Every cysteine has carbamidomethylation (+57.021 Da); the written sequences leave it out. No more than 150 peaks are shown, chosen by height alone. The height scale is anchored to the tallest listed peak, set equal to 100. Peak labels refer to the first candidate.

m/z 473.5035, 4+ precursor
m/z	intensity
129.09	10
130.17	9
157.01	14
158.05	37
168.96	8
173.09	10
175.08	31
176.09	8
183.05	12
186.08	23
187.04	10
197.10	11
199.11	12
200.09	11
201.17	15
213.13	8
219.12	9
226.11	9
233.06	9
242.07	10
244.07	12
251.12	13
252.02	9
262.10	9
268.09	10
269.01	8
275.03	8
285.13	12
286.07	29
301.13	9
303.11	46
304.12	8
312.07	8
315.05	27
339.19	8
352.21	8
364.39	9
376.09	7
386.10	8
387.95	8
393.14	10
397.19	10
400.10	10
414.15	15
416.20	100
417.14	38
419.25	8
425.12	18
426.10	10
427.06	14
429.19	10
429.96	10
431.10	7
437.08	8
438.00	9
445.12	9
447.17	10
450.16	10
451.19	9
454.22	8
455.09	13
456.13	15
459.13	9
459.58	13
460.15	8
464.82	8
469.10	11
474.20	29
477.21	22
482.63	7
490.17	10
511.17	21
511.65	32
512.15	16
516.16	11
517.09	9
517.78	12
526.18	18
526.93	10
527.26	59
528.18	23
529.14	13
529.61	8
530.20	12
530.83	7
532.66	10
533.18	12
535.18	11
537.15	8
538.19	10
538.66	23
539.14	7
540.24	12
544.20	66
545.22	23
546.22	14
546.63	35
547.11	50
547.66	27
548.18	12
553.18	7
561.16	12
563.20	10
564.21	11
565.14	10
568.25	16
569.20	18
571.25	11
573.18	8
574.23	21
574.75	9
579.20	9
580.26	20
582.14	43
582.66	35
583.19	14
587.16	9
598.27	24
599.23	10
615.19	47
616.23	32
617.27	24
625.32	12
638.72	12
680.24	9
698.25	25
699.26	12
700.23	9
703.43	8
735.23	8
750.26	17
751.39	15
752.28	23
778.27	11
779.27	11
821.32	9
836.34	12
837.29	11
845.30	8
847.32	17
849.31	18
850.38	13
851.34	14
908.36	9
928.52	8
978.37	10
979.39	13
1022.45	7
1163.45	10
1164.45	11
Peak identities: 175.08 = y1 +R | 303.11 = y2 +Q | 416.20 = y3 +L | 544.20 = y4 +Q | 615.19 = y5 +A | 186.08 = b2 +NA | 315.05 = b3 +E | 414.15 = b4 +V | 851.34 = b7 +YHH | 482.63 = b8 2+ +L | 511.65 = b9 2+ +G | 547.11 = b10 2+ +A | 1163.45 = b11 +A | 582.14 = b11 2+ | 638.72 = b12 2+ +L | 157.01 = y1-H2O | 285.13 = y2-H2O | 286.07 = y2-NH3 | 527.26 = y4-NH3 | 598.27 = y5-NH3 | 168.96 = b2-NH3 | 158.05 = a2 | 386.10 = a4 | 417.14 = y3 isotope | 528.18 = y4-NH3 isotope | 545.22 = y4 isotope | 599.23 = y5-NH3 isotope
First choice: NAEVYHHLGAALAQLQR
Est. probability: 99%
Molecular formula: C83H131N27O24; Calculated mass: 1889.9860 Da; Precursor mass error: -0.6 ppm; Bonds covered: 13 of 16; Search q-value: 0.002; Protein match: TPR repeat (Tery_1499, Q115N9); Species: Trichodesmium erythraeum; Neutral mass: 1889.985 Da; Order not fixed by the main ion series: N1-A2, Y5-H7

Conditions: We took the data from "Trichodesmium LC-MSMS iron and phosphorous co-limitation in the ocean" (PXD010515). The specimen is from Trichodesmium erythraeum IMS101. The sample: strain: IMS101. Peptides were produced with trypsin as the protease. Instrument: Orbitrap Fusion. Fragment masses are of low resolution, good to about 0.5 m/z.